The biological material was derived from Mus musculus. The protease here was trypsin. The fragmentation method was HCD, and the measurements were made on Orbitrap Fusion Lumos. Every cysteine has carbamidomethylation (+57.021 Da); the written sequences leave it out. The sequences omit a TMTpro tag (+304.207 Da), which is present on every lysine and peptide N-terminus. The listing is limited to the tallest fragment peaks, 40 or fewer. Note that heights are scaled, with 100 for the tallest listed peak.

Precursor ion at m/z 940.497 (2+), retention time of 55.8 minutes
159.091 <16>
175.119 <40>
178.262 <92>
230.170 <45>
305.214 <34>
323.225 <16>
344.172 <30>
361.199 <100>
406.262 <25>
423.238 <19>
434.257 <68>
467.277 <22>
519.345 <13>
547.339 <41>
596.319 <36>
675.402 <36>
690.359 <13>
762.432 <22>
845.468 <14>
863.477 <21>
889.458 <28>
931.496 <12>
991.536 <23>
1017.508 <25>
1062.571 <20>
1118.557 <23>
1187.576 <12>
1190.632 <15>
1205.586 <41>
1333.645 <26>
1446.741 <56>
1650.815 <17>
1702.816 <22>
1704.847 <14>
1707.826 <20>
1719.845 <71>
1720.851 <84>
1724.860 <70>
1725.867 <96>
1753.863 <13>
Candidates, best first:
1. ELQSTQAQLSEWR [secure]
Theoretical neutral mass: 1878.9760 Da
Share of listed intensity explained: 54%
Backbone bonds with an ion: 10 of 12
Organism: Mus musculus
Order not shown by the fragments: L9-E11
Ion assignments: 175.119 [y1], 361.199 [y2], 690.359 [y5], 889.458 [y7], 1017.508 [y8], 1118.557 [y9], 1205.586 [y10], 1333.645 [y11], 1446.741 [y12], 434.257 [b1], 547.339 [b2], 675.402 [b3], 762.432 [b4], 863.477 [b5], 991.536 [b6], 1062.571 [b7], 1190.632 [b8], 344.172 [y2-17], 1187.576 [y10-18], 845.468 [b5-18], 406.262 [a1], 519.345 [a2], 931.496 [prec-18(2+)], 159.091 [imm W], 305.214 [whole tag]